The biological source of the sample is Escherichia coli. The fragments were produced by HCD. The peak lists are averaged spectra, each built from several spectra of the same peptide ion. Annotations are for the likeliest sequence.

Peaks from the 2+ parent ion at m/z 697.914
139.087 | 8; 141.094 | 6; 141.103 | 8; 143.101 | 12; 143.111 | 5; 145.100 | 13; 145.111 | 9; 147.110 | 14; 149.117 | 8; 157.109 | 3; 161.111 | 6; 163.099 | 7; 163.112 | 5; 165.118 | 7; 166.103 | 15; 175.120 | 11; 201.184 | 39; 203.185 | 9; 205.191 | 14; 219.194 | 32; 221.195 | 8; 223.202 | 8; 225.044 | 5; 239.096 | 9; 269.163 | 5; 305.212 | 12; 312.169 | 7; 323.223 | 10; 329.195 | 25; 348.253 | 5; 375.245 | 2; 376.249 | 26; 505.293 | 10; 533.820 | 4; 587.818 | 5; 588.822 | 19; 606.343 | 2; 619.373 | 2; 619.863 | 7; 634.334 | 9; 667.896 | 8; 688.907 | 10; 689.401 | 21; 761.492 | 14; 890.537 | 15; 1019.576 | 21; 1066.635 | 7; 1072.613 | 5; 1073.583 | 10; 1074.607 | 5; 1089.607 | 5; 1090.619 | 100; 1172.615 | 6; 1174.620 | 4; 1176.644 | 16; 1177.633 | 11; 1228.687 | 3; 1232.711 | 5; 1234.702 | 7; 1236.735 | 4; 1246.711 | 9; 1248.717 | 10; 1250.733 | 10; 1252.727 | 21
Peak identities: 376.249 b1, 329.195 y3, 1019.576 y6, 689.401 precursor-NH3++, 890.537 y5, 761.492 y4, 305.212 tag ion, 175.120 y1, 505.293 b2, 688.907 precursor-H2O++, 634.334 b3, 312.169 y3-NH3, 1066.635 b4, 348.253 a1, 533.820 b4++, 157.109 y1-H2O, 606.343 a3
Ranking:
1) [+304.2054]-AEEK[+304.2054]PGR [almost certain, 99%]
PTMs: an iTRAQ 8-plex tag on the N-terminus and an iTRAQ 8-plex tag on K4; Formula: C46[13C]14H103N17[15N]2O18; Cleavages seen: 5 of 6; Order taken from the database: P5-G6